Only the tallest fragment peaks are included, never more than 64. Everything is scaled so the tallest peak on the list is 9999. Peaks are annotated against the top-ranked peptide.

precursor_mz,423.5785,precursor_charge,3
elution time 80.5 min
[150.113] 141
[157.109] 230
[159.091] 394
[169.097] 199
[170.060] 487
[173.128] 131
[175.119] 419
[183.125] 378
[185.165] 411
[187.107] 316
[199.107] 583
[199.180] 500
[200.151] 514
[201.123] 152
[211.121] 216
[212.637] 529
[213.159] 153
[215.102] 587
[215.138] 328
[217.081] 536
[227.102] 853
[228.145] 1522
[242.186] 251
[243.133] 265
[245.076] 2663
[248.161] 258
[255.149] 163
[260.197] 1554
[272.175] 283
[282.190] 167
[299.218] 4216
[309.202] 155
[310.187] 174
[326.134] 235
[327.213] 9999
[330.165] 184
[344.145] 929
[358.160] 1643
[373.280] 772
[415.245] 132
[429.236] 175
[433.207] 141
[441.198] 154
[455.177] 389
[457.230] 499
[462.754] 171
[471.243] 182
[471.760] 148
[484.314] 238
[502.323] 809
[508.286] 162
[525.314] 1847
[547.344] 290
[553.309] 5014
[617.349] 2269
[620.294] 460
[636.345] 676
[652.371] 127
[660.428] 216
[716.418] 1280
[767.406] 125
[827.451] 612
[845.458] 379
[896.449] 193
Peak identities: 260.197 (y2 +LK); 373.280 (y3 +L); 502.323 (y4 +E); 617.349 (y5 +D); 716.418 (y6 +V); 845.458 (y7 +E); 471.760 (y8++ +P); 228.145 (b2 +RA); 327.213 (b3 +V); 212.637 (b4++ +P); 553.309 (b5 +E); 652.371 (b6 +V); 767.406 (b7 +D); 896.449 (b8 +E); 242.186 (y2-H2O); 484.314 (y4-H2O); 827.451 (y7-H2O); 462.754 (y8-H2O++); 211.121 (b2-NH3); 309.202 (b3-H2O); 310.187 (b3-NH3); 200.151 (a2); 299.218 (a3); 525.314 (a5); 187.107 (VD-CO internal); 199.107 (PE-CO internal); 215.102 (VD internal); 215.138 (EL-CO internal); 217.081 (DE-CO internal); 227.102 (PE internal); 243.133 (EL internal); 245.076 (DE internal); 326.134 (EVD-H2O internal); 344.145 (EVD internal); 358.160 (DEL internal); 441.198 (PEVD internal); 457.230 (VDEL internal); 471.243 (DELL internal)
Possible sequences: {"RAVPEVDELLK": "99%"}
Mods: none | Theoretical neutral mass: 1267.7136 Da | Explained intensity: 85% | Cleavages seen: 8 of 10 | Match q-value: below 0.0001 | Protein: 27 kDa outer membrane protein, putative (SPO2591, Q5LQA2) | Location: 112-122 | Organism: Ruegeria pomeroyi | Order not shown by the fragments: R1-A2, L10-K11

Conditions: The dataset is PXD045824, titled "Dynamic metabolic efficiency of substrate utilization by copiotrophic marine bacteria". Organisms in this study: Alteromonas macleodii and Ruegeria pomeroyi DSS-3. Sample details: strain: DSS-3; material: cells; medium: acetate. The digesting enzyme was trypsin. Data acquired on Orbitrap Fusion.